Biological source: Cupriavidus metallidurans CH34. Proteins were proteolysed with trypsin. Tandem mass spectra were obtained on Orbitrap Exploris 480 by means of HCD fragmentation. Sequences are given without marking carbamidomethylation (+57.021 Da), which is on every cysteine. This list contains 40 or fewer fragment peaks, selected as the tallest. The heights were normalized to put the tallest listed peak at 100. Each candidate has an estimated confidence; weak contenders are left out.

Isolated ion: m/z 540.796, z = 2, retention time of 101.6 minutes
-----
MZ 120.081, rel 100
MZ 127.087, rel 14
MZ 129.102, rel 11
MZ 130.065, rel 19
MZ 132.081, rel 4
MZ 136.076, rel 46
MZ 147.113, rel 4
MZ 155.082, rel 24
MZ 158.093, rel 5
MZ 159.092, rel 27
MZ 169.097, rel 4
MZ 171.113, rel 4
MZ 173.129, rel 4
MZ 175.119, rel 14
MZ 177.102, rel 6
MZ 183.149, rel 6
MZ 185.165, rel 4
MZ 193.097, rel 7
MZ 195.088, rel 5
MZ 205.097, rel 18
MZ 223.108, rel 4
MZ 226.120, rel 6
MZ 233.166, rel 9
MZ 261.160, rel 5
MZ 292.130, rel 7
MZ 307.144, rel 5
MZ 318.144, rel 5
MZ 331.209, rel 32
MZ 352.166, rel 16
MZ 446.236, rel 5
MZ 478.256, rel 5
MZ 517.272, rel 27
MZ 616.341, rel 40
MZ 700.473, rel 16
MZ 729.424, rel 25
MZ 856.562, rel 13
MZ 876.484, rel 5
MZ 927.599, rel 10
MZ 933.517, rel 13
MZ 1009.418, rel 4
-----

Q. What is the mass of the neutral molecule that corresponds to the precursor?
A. The value is 1079.577 Da, the product of (m/z − 1.00728) and 2.

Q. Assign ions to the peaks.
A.
175.119,y1 +R
331.209,y3 +VG
446.236,y4 +D
517.272,y5 +A
616.341,y6 +V
729.424,y7 +L
933.517,y9 +GF
205.097,b2 +FG
352.166,b3 +F
158.093,y1-NH3
177.102,a2
171.113,internal VA
233.166,internal FL-CO
261.160,internal FL
120.081,imm(F)

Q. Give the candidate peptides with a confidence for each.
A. FGFLVADVGR
Confidence in the match: very strong